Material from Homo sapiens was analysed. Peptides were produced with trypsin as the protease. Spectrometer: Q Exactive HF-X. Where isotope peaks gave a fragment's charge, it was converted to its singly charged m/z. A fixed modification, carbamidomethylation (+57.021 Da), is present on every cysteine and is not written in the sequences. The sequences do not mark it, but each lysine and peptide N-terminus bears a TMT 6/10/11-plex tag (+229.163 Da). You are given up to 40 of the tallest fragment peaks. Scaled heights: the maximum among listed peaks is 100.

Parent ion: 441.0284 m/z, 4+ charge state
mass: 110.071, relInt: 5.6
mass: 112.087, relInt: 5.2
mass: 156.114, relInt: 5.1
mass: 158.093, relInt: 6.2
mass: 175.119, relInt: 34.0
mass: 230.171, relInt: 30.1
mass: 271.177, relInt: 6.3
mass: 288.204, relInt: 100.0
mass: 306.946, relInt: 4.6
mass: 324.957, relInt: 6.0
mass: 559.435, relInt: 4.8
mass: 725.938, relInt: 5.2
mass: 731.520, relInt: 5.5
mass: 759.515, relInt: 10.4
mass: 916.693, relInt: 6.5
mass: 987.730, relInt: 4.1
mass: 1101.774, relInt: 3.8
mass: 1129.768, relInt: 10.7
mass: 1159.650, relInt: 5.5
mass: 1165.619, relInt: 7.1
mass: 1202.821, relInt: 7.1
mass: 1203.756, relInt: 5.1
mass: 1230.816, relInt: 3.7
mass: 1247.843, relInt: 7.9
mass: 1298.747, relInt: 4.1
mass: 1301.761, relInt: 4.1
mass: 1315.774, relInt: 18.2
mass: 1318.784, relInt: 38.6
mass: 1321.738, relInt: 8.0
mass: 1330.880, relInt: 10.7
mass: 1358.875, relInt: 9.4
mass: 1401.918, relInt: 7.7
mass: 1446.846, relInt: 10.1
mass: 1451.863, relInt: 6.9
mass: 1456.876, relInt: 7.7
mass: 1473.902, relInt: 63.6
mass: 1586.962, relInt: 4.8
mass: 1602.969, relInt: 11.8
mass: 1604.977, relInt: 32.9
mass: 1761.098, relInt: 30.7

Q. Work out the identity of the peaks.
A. 112.087 -> imm(R-NH3); 158.093 -> y(1)-NH3; 175.119 -> y(1); 230.171 -> intact tag; 271.177 -> y(2)-NH3; 288.204 -> y(2); 559.435 -> a(1); 916.693 -> a(2); 987.730 -> a(3); 1101.774 -> a(4); 1129.768 -> b(4); 1202.821 -> a(5); 1230.816 -> b(5); 1330.880 -> a(6); 1358.875 -> b(6); 1456.876 -> b(7)-NH3; 1473.902 -> b(7); 1761.098 -> parent

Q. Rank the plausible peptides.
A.
* KKANTQDLR - 99%

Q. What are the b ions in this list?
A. b4, b5, b6 and b7.

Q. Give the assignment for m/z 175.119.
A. The peak at m/z 175.119 is the ion y(1), which here means the last residue (R), charge 1+.